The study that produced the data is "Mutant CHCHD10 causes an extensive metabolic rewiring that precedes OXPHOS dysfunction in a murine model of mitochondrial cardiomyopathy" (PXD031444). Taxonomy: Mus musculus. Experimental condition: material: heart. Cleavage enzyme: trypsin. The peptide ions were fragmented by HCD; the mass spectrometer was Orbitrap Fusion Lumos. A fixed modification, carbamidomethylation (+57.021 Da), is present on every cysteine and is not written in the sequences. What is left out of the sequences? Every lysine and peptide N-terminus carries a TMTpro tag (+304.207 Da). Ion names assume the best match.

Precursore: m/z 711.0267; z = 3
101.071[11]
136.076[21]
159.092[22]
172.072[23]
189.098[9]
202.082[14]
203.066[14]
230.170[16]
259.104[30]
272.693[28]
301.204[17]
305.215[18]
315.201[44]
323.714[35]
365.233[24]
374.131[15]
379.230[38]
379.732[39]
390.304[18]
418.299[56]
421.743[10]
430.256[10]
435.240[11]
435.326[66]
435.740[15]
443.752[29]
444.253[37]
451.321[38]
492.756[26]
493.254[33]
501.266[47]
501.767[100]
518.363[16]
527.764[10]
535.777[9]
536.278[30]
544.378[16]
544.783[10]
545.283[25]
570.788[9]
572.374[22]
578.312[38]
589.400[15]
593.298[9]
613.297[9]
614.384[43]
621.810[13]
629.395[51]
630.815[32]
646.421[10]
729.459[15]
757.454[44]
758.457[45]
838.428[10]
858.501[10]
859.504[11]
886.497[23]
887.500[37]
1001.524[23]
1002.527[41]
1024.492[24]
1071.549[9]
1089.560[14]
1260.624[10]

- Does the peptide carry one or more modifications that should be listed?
  No, none to report.

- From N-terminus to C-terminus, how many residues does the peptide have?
  13 residues.

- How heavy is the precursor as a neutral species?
  2130.058 Da, found by subtracting 1.00728 from the m/z and multiplying the difference by 3.

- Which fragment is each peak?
  y2+ = 614.384 | b3+ = 578.312 | y1+ = 451.321 | y4+ = 887.500 | y4++ = 444.253 | y6-H2O++ = 545.283 | b7+ = 1024.492 | immonium W = 159.092 | immonium Y = 136.076 | whole tag = 305.215 | y4-NH3++ = 435.740 | b5+ = 838.428

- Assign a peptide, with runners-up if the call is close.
  DSAPYGEYGSWYK, probability 0.99